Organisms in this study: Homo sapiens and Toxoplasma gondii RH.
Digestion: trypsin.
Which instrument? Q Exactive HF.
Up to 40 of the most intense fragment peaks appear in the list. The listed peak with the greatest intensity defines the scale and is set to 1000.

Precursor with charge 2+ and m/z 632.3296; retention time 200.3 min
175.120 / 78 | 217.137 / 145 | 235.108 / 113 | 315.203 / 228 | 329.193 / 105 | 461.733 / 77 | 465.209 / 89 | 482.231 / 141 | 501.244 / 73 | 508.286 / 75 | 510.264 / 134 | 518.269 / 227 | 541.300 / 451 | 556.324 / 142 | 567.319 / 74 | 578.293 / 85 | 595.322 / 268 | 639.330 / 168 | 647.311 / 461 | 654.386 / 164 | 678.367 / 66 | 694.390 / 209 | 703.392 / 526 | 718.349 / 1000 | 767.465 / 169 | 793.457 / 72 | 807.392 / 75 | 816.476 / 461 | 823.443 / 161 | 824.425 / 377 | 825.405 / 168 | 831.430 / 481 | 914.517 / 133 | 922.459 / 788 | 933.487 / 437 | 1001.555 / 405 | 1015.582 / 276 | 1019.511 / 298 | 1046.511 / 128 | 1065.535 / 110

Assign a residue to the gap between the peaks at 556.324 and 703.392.
Here the gap is 147.068, a match for phenylalanine (F) with its residue mass of 147.068.

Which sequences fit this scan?
DFGQLFNLPGR (0.99)

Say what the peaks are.
175.12 -> y1 | 329.19 -> y3 | 556.32 -> y5 | 703.39 -> y6 | 816.48 -> y7 | 1001.56 -> y9 | 235.11 -> a2

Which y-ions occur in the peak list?
y1, y3, y5, y6, y7 and y9.